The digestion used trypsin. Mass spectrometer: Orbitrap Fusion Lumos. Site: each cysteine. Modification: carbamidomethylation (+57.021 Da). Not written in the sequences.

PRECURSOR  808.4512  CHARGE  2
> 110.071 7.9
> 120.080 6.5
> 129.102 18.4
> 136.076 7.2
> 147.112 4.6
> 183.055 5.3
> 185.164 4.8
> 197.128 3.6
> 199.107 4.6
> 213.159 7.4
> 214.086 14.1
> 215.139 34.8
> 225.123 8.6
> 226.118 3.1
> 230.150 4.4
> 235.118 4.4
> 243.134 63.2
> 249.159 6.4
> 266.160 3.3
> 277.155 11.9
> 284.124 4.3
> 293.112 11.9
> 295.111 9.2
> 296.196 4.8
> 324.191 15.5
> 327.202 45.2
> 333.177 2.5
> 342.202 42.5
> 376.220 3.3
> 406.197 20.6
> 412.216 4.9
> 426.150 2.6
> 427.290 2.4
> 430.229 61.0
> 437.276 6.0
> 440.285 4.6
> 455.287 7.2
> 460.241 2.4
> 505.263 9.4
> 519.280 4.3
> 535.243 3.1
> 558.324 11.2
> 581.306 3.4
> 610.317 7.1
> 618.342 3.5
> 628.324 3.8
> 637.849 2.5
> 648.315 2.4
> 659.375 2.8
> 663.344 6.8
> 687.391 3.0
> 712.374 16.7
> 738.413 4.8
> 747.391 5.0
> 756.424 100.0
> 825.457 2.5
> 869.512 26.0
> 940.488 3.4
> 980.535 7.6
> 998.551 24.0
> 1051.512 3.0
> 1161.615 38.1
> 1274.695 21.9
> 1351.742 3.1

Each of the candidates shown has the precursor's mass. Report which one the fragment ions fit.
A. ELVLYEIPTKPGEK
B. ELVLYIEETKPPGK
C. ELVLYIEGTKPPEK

ELVLYEIPTKPGEK (A). In terms of matched b and y ions, the counts are 18 for A, 12 for B and 12 for C.

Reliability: almost certain
Fragment matches: 129.102 y1-H2O, 136.076 immonium Y, 147.112 y1, 185.164 internal LV-CO, 199.107 internal PT, 213.159 internal LV, 215.139 a2, 225.123 b2-H2O, 230.150 internal TK, 243.134 b2, 249.159 internal LY-CO, 277.155 internal LY, 284.124 internal PGE, 293.112 internal YE, 324.191 b3-H2O, 327.202 internal PTK, 333.177 y3, 342.202 b3, 376.220 internal VLY, 406.197 internal LYE, 412.216 y4-H2O, 427.290 a4, 430.229 y4, 437.276 b4-H2O, 440.285 internal IPTK, 455.287 b4, 505.263 internal VLYE, 519.280 internal LYEI, 558.324 y5, 581.306 y10++, 610.317 internal PTKPGE, 618.342 b5, 637.849 y11++, 659.375 y6, 687.391 y12++, 738.413 y7-H2O, 747.391 b6, 756.424 y7, 869.512 y8, 980.535 y9-H2O, 998.551 y9, 1161.615 y10, 1274.695 y11